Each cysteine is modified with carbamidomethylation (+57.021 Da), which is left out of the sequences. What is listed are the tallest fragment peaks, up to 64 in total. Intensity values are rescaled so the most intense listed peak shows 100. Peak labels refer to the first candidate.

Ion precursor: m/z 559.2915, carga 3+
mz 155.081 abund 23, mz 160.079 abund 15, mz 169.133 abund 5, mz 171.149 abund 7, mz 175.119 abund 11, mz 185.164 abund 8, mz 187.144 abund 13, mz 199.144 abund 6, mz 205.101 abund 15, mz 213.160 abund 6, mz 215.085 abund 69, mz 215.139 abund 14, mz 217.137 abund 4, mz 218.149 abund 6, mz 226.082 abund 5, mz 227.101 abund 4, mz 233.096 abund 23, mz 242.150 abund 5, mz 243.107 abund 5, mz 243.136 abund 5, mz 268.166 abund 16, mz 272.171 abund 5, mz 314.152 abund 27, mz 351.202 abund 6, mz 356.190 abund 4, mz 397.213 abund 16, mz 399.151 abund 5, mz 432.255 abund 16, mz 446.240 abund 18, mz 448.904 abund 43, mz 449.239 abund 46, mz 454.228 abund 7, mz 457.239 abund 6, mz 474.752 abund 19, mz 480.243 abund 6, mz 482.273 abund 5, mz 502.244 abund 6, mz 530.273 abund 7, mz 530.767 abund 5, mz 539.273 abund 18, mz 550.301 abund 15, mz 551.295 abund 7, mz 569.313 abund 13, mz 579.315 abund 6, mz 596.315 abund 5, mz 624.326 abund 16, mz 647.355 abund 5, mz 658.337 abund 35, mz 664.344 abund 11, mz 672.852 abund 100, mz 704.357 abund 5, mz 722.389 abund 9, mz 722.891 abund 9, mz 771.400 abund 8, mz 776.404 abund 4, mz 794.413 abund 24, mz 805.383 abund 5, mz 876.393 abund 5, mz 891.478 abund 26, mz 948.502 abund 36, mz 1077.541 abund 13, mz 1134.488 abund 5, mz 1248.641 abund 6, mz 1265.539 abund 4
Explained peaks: 155.08 [internal PG], 175.12 [y1], 205.10 [a2], 215.09 [b2-H2O], 215.14 [internal LE-CO], 233.10 [b2], 243.14 [internal LE], 268.17 [internal PGL], 314.15 [b3-H2O], 432.26 [y4], 446.24 [y8²⁺], 448.90 [y13³⁺], 449.24 [y13³⁺ isotope], 454.23 [internal PGLEG], 474.75 [y9²⁺], 530.27 [y10-H2O²⁺], 530.77 [y10-NH3²⁺], 539.27 [y10²⁺], 569.31 [y5], 624.33 [y12²⁺], 664.34 [y13-NH3²⁺], 672.85 [y13²⁺], 722.39 [y14²⁺], 722.89 [y14²⁺ isotope], 776.40 [y7-H2O], 891.48 [y8], 948.50 [y9], 1077.54 [y10]
Proposed peptides:
1) MTVPGLEGPPQHGLSR 0.99
Modified residues: none | Elemental formula: C72H118N22O22S | Error: +0.9 ppm | Matched intensity: 69% | Cleavages seen: 9 of 15 | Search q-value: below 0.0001 | Measured neutral mass: 1674.853 Da

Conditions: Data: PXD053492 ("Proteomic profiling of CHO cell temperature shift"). organism=Cricetulus griseus. Conditions of this sample: strain: CHO-K1 (monoclonal antibody producing); material: cells; medium: SFM-II; treatment: 37 °C (no shift). Proteins were proteolysed with trypsin. Instrument = Orbitrap Eclipse; fragmentation = HCD.